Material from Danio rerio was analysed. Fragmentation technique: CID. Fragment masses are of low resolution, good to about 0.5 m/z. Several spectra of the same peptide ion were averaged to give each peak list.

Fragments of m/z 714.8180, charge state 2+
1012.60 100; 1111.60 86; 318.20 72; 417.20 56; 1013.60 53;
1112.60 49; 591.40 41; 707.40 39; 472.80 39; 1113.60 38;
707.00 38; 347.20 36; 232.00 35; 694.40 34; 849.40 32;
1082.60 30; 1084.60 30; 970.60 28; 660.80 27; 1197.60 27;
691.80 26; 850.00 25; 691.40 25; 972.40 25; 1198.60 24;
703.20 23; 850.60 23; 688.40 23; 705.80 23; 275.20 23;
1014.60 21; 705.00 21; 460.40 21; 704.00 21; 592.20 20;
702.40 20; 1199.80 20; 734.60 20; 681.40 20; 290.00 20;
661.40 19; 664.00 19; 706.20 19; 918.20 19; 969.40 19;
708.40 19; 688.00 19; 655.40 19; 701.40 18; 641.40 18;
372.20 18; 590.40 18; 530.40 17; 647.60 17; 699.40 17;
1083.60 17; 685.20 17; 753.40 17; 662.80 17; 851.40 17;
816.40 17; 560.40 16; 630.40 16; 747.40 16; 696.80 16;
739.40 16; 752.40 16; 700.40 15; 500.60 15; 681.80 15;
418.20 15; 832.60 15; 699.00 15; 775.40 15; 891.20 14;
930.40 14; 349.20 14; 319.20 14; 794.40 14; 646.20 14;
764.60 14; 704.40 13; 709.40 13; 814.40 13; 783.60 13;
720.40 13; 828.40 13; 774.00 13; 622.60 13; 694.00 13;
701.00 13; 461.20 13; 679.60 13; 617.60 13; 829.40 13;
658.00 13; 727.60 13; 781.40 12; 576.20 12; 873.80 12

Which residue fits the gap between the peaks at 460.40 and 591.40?
The gap equals 131.00 and corresponds to methionine (M), which has a residue mass of 131.04.

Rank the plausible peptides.
MWVYEEMIDGR [very high, 99%]

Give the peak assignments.
318.20 = b2, 347.20 = y3, 417.20 = b3, 418.20 = b3 isotope, 460.40 = y4, 591.40 = y5, 691.40 = b5-H2O, 702.40 = y6-H2O, 705.80 = precursor-H2O++, 720.40 = y6, 849.40 = y7, 969.40 = b7, 1012.60 = y8, 1013.60 = y8 isotope, 1082.60 = b8, 1083.60 = b8 isotope, 1111.60 = y9, 1112.60 = y9 isotope, 1197.60 = b9, 1198.60 = b9 isotope

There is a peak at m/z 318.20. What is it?
That peak, m/z 318.20, is b2: the first 2 residues (MW), charge 1+.

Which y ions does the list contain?
y3, y4, y5, y6, y7, y8 and y9.

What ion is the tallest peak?
At m/z 1012.60: y8, corresponding to the last 8 residues (YEEMIDGR), charge 1+.

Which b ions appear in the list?
b2, b3, b7, b8 and b9.